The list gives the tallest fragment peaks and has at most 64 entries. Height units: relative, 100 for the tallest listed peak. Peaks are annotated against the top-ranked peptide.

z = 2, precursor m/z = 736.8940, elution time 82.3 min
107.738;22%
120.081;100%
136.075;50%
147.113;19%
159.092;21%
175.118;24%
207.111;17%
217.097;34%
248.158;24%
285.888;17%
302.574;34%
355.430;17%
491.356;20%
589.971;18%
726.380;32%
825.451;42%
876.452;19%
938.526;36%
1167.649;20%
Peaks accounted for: y1 +K 147.113, y2 +T 248.158, y6 726.380, y7 +V 825.451, y8 +L 938.526, y10 +TQ 1167.649, b2-H2O 217.097, a2 207.111, imm F 120.081, imm Y 136.075
Top candidate: FSATQLVAMYLTK
Posterior probability: 99%
Molecular formula: C68H109N15O19S | Mass error: -0.7 ppm | From protein: Uncharacterized protein (ASPBRDRAFT_671211, A0A1L9UPN0) | Position in protein: 111-123 | Observed mass: 1471.773 Da | Residues the ladder does not order: F1-A3, T4-Q5, A8-L11

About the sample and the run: Sample from Aspergillus brasiliensis CBS 101740. Experimental condition: strain: CBS 101740; material: conidia; treatment: untreated control; dose: 0 J/cm2. Proteolysis: trypsin. Mass spectrometer: Q Exactive HF.